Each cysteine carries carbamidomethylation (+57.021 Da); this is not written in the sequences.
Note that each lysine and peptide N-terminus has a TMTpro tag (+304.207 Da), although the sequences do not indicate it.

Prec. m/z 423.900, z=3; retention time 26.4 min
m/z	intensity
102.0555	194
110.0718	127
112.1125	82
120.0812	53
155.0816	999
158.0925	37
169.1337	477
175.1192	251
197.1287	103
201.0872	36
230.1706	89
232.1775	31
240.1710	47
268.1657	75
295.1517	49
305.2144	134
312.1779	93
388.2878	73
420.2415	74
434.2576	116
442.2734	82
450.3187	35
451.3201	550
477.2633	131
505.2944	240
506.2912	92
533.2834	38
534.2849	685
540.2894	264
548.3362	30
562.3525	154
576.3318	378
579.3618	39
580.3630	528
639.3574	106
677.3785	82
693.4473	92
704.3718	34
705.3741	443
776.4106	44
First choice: N[Deamidated]GGPVDIHR
Conf.: 0.99
Modifications: deamidation on N1
Monoisotopic mass: 1268.6798 Da
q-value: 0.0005
Precursor neutral mass: 1268.678 Da
Assignments:
* 110.0718 = immonium H
* 158.0925 = y1-NH3
* 175.1192 = y1
* 295.1517 = y2-NH3
* 305.2144 = intact tag
* 312.1779 = y2
* 420.2415 = b1
* 477.2633 = b2
* 506.2912 = a3
* 534.2849 = b3
* 540.2894 = y4
* 639.3574 = y5
* 776.4106 = y7-NH3

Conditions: Species sampled: Arabidopsis thaliana. Sample details: material: seedlings; medium: MS solid medium. The sample was digested using trypsin. The peptide ions were fragmented by HCD; the mass spectrometer was Q Exactive HF.